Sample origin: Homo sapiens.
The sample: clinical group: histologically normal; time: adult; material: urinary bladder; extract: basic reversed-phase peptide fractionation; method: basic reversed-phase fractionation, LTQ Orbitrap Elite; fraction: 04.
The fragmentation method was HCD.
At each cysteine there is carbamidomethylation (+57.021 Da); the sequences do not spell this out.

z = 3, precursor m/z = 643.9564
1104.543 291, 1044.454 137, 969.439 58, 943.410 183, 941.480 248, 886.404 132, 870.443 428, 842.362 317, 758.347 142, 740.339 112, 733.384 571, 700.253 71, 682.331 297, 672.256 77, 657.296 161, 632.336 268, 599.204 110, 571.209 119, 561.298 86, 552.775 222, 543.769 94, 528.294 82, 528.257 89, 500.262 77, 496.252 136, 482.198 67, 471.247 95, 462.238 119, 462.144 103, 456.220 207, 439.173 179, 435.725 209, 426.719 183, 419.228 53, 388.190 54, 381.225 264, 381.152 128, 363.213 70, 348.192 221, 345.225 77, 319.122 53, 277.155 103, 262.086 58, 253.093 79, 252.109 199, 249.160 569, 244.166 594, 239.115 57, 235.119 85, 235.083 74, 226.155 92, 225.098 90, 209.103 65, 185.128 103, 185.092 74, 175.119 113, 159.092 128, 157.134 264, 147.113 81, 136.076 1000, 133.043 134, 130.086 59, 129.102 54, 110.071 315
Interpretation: YINHQ[+0.9840]TQTTCWDHPK (85%); or YIN[+0.9840]HQTQTTCWDHPK (15%)
Positional isomers that this scan does not fully resolve.
Elemental formula: C84H120N24O27S; Bond coverage: 12 of 14; Protein match: Utrophin (UTRN, P46939); Taxon: Homo sapiens; Precursor neutral mass: 1928.847 Da; Stretches of unproven order: Y1-I2, N3-H4
Fragment annotation for the leading candidate:
1104.543 291 = ?, 1044.454 137 = y8, 969.439 58 = b8-H2O, 943.410 183 = y7, 941.480 248 = ?, 886.404 132 = b7, 870.443 428 = ?, 842.362 317 = y6, 758.347 142 = b6, 740.339 112 = b6-H2O, 733.384 571 = ?, 700.253 71 = ?, 682.331 297 = y5, 672.256 77 = ?, 657.296 161 = b5, 632.336 268 = ?, 599.204 110 = int(CWDH), 571.209 119 = ?, 561.298 86 = ?, 552.775 222 = ?, 543.769 94 = ?, 528.294 82 = ?, 528.257 89 = b4, 500.262 77 = a4, 496.252 136 = y4, 482.198 67 = int(NHQ[+0.9840]T), 471.247 95 = ?, 462.238 119 = ?, 462.144 103 = int(CWD), 456.220 207 = ?, 439.173 179 = int(WDH), 435.725 209 = ?, 426.719 183 = ?, 419.228 53 = ?, 388.190 54 = ?, 381.225 264 = y3, 381.152 128 = int(NHQ[+0.9840]), 363.213 70 = y3-H2O, 348.192 221 = ?, 345.225 77 = ?, 319.122 53 = ?, 277.155 103 = b2, 262.086 58 = int(TC), 253.093 79 = int(DH), 252.109 199 = int(NH), 249.160 569 = a2, 244.166 594 = y2, 239.115 57 = ?, 235.119 85 = int(HP), 235.083 74 = ?, 226.155 92 = y2-H2O, 225.098 90 = int(DH-CO), 209.103 65 = ?, 185.128 103 = ?, 185.092 74 = ?, 175.119 113 = ?, 159.092 128 = Imm-W, 157.134 264 = ?, 147.113 81 = y1, 136.076 1000 = Imm-Y, 133.043 134 = Imm-C(cam), 130.086 59 = y1-NH3, 129.102 54 = y1-H2O, 110.071 315 = Imm-H
Probably mixed in: AIYAHTASEGLR/2 at m/z 644.84, with 175.119 (y1), 185.128 (b2), 345.225 (y3), 348.192 (b3), 419.228 (b4), 561.298 (y5), 632.336 (y6), 733.384 (y7), 870.443 (y8), 941.480 (y9), 1104.543 (y10)